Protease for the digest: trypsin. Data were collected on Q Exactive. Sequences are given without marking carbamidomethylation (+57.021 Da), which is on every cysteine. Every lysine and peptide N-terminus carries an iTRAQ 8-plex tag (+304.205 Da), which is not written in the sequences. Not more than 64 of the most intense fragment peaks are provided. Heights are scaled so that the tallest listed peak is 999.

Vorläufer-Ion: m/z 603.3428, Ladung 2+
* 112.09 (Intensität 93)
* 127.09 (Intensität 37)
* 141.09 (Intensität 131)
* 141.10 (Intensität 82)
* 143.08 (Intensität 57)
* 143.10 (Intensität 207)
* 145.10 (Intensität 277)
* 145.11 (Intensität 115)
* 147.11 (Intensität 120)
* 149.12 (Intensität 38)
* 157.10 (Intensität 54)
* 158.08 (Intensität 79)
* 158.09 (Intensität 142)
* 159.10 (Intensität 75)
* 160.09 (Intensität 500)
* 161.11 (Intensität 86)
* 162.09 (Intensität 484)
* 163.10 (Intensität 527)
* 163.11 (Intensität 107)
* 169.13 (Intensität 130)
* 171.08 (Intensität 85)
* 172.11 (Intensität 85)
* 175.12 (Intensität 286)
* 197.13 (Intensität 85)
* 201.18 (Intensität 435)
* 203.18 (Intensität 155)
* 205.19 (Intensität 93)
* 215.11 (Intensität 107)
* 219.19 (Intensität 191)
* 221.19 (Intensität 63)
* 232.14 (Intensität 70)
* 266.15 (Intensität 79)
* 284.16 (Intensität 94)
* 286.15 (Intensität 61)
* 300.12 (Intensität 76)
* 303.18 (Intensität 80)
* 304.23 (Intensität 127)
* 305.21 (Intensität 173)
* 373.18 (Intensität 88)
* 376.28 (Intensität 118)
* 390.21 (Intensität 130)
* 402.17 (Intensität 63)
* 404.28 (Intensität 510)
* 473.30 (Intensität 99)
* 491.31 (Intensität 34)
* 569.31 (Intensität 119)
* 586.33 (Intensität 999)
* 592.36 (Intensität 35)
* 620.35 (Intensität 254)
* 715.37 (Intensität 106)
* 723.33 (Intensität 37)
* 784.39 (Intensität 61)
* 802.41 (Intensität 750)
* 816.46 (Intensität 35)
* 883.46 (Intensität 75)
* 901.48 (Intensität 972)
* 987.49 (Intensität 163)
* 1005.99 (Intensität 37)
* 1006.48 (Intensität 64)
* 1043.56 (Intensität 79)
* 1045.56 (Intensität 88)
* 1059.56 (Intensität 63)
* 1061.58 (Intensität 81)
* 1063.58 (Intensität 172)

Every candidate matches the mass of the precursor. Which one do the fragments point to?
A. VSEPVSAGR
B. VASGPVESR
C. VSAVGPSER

Best fit: A

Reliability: 0.99
Peak identities:
- 112.09: imm. R-NH3
- 158.09: y1-NH3
- 175.12: y1
- 215.11: y2-NH3
- 232.14: y2
- 266.15: int(PVS-H2O)
- 284.16: int(PVS)
- 286.15: y3-NH3
- 303.18: y3
- 373.18: y4-NH3
- 376.28: a1
- 390.21: y4
- 404.28: b1
- 473.30: b2-H2O
- 491.31: b2
- 569.31: y6-NH3
- 586.33: y6
- 592.36: a3
- 620.35: b3
- 715.37: y7
- 784.39: y8-H2O
- 802.41: y8